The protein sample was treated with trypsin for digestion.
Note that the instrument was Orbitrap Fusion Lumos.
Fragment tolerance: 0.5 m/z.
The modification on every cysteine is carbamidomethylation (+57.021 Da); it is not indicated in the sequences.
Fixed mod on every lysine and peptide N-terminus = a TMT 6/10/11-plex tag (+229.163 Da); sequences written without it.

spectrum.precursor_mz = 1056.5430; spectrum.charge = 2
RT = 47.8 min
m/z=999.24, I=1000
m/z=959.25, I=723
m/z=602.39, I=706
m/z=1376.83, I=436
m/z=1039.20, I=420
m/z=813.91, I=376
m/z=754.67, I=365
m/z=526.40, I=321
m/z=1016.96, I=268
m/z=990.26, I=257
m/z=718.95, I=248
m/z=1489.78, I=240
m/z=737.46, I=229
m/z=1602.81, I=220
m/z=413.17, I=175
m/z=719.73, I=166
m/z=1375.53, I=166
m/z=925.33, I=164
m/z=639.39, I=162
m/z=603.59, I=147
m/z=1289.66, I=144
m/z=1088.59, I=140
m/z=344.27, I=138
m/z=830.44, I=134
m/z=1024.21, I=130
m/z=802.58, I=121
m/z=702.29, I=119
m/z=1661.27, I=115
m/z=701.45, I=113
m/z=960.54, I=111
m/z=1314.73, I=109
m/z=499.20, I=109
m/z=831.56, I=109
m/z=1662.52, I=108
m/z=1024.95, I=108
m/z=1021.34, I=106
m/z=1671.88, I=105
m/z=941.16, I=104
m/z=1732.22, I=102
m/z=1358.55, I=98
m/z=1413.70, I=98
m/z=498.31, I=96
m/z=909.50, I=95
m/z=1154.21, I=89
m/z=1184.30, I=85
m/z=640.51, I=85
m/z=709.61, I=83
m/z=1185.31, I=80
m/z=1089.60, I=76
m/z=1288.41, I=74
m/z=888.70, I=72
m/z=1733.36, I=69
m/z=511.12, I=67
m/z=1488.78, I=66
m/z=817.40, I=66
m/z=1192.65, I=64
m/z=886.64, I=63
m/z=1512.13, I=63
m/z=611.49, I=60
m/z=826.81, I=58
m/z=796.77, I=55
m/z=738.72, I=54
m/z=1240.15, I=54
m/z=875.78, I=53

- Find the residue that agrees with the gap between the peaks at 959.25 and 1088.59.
  The residue matching the gap of 129.34 is glutamate (E), residue mass 129.04.

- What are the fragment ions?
  y_5 602.39; y_6 701.45; y_7 830.44; y_8 959.25; y_9 1088.59; y_12 1375.53; y_13 1488.78; b_1 344.27; b_2 511.12; b_4 737.46; y_4-NH3 498.31; b_2-H3PO4 413.17; b_3-H3PO4 526.40; b_4-H3PO4 639.39; b_4-H3PO4 M+1 640.51; y_9 M+1 1089.60

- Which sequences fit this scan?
  1) NS[Phospho]LISSLEEEVSILNR (99%)

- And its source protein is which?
  Nuclear mitotic apparatus protein 1 (NUMA1, Q14980), residues 1224 to 1239.

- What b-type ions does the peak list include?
  b1, b2 and b4.

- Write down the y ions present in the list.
  y5, y6, y7, y8, y9, y12 and y13.